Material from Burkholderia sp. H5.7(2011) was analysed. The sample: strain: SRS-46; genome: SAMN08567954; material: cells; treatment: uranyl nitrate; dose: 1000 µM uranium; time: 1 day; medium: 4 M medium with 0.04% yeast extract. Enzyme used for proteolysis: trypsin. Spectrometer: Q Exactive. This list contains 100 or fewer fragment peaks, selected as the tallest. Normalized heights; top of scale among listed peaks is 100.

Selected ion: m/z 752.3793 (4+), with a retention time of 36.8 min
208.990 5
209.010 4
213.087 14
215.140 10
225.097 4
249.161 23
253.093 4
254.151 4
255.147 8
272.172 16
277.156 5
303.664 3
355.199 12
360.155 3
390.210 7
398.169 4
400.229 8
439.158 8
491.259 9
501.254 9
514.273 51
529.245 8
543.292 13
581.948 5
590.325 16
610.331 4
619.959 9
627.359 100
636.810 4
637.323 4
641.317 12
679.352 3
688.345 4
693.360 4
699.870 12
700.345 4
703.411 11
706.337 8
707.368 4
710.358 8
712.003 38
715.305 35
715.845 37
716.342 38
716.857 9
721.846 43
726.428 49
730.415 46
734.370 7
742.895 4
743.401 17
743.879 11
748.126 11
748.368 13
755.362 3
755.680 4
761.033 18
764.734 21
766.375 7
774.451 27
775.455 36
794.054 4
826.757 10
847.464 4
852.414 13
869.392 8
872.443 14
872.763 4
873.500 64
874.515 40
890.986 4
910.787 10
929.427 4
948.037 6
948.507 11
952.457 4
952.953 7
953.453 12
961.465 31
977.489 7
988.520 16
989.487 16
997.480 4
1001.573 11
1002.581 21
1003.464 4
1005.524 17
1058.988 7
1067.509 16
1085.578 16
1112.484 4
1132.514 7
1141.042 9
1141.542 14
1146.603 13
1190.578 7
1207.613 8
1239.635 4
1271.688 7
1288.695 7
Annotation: 272.172 (y2 +PR), 400.229 (y3 +Q), 514.273 (y4 +N), 627.359 (y5 +L), 726.428 (y6 +V), 873.500 (y7 +F), 988.520 (y8 +D), 1085.578 (y9 +P), 543.292 (y9²⁺), 890.986 (y15²⁺), 1005.524 (y17²⁺ +DN), 1146.603 (y20²⁺ +PGQ), 764.734 (y20³⁺), 1239.635 (y22²⁺ +GE), 826.757 (y22³⁺), 872.443 (y23³⁺ +H), 910.787 (y24³⁺ +D), 277.156 (b2 +YL), 529.245 (b4 +DH), 715.305 (b6 +GE), 869.392 (b8 +PG), 1112.484 (b10 +QD), 961.465 (b17²⁺), 641.317 (b17³⁺), 1067.509 (b19²⁺ +PD), 712.003 (b19³⁺), 1141.042 (b20²⁺ +F), 761.033 (b20³⁺), 1190.578 (b21²⁺ +V), 794.054 (b21³⁺), 255.147 (y2-NH3), 610.331 (y5-NH3), 355.199 (y6-NH3²⁺), 952.457 (b17-H2O²⁺), 952.953 (b17-NH3²⁺), 1058.988 (b19-NH3²⁺), 1132.514 (b20-NH3²⁺), 249.161 (a2), 748.126 (precursor-NH3⁴⁺), 213.087 (internal PD), 225.097 (internal DH-CO), 253.093 (internal DH), 360.155 (internal PDF), 398.169 (internal PGQD), 439.158 (internal DHGE), 953.453 (b17-NH3²⁺ iso1), 1141.542 (b20²⁺ iso1)
Peptide candidates:
- YLDHGEPGQDNSKRPLNPDFVLNQPR (99%)
PTMs: none
Explained intensity: 56%
Bond coverage: 16 of 25
Precursor neutral mass: 3005.488 Da